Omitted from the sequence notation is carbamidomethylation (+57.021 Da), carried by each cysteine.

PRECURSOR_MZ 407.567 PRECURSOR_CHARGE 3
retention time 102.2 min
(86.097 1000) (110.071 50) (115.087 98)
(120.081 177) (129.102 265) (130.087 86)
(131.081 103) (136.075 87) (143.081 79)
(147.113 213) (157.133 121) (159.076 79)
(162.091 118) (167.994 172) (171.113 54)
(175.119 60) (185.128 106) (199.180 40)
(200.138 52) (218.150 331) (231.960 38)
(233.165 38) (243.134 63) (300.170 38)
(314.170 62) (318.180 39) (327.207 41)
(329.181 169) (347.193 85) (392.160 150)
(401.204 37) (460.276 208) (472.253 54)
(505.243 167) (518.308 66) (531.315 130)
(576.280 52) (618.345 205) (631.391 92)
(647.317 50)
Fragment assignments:
y1 147.113
y2 218.150
y3 347.193
y4 460.276
y5 531.315
y6 618.345
b2 318.180
y1-H2O 129.102
y1-NH3 130.087
y2-H2O 200.138
y3-H2O 329.181
b2-H2O 300.170
b4-H2O 472.253
a1 162.091
internal SA-CO 131.081
internal AL-CO 157.133
internal SA 159.076
internal AL 185.128
internal LE 243.134
internal ALE 314.170
internal SALE 401.204
Imm-L/I 86.097
Imm-F 120.081
Proposed peptide: [Acetyl]-FKATISALEAK
Assignment confidence: strong
Next best: FK[Acetyl]ATISALEAK (very weak)
Mods: acetylation on the N-terminus
Elemental formula: C56H93N13O17
Calculated mass: 1219.6812 Da
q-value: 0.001
From protein: Myosin-10 (Myh10, Q61879)
Position in protein: 1812-1822
Measured neutral mass: 1219.679 Da
Residues whose order the peaks leave open: F1-K2, A3-I5

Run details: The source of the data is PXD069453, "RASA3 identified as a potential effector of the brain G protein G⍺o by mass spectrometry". The sample material stems from Mus musculus. The sample: material: whole brain lysate immunoprecipitate; treatment: control IgG IP; extract: gel plug in-gel tryptic digest. Proteins were digested with trypsin. The instrument used was Q Exactive Plus.